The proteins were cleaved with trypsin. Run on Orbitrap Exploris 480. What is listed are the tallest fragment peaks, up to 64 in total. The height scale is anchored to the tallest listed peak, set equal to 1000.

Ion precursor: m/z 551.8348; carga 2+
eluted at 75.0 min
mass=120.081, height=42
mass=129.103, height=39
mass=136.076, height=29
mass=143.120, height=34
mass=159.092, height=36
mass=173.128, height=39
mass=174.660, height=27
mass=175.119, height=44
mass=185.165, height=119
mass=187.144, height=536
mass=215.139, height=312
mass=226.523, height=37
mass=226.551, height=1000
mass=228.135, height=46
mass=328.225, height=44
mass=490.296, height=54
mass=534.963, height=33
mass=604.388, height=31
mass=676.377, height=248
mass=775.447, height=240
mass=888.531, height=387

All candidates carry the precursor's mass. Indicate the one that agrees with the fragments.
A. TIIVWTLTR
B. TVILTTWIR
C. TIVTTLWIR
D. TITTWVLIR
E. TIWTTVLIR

Final answer: A, TIIVWTLTR.

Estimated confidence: confident, 99%
Explained peaks:
175.119 y1
490.296 y4
676.377 y5
775.447 y6
888.531 y7
215.139 b2
328.225 b3
187.144 a2
159.092 imm W